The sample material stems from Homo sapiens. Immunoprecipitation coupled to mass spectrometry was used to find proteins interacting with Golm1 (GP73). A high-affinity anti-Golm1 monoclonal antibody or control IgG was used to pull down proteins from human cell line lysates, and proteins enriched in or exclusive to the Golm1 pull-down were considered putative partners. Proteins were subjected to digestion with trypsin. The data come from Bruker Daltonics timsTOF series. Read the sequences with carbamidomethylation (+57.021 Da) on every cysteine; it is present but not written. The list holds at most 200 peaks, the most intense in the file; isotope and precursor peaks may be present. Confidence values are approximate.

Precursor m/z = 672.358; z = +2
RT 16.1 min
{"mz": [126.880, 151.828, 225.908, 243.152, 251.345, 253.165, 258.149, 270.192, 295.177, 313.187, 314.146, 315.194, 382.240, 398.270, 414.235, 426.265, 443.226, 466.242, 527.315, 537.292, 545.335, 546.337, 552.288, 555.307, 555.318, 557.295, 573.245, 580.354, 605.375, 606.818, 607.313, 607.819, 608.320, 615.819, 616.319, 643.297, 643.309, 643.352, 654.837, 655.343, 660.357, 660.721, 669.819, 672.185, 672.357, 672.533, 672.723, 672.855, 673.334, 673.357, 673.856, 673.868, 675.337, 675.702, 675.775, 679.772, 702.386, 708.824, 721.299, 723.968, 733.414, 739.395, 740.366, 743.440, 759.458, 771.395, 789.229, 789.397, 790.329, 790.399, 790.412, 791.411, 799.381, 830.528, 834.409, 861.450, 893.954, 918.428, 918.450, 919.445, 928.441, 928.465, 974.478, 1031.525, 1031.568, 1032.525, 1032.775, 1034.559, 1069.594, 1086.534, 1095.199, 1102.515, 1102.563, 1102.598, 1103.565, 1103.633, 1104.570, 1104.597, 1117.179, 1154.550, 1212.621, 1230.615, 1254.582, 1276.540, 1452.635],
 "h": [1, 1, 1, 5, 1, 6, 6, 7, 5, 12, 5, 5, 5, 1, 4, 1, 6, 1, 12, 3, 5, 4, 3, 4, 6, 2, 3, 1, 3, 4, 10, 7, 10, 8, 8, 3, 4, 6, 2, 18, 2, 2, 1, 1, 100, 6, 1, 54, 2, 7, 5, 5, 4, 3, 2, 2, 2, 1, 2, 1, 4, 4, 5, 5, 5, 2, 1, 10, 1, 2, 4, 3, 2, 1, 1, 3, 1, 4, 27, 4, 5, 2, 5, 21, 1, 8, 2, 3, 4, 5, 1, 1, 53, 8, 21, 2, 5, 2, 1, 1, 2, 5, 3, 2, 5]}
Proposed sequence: IQALEEDLREK (firm, 99%)
Monoisotopic mass: 1342.7092 Da
Explained intensity: 67%
Protein: CDK5 regulatory subunit-associated protein 2 (CDK5RAP2, Q96SN8)
Observed mass: 1342.701 Da
Residues whose order the peaks leave open: L8-K11
Peak labels:
258.149  y2-H2O
270.192  internal LR
295.177  b3-H2O
313.187  b3
398.270  a4
414.235  y3-H2O
426.265  b4
527.315  y4-H2O
537.292  b5-H2O
545.335  y4
555.318  b5
606.818  y10-H2O²⁺
607.313  y10-NH3²⁺
607.819  y10-NH3²⁺ iso1
608.320  y10-NH3²⁺ iso2
615.819  y10²⁺
616.319  y10²⁺ iso1
643.352  y5-NH3
660.357  y5
672.357  prec²⁺
672.855  prec²⁺ iso1
673.357  prec²⁺ iso2
673.856  prec²⁺ iso3
771.395  y6-H2O
789.397  y6
790.399  y6 iso1
799.381  b7
918.450  y7
1031.525  y8
1032.525  y8 iso1
1102.563  y9
1103.565  y9 iso1
1104.570  y9 iso2
1212.621  y10-H2O
1230.615  y10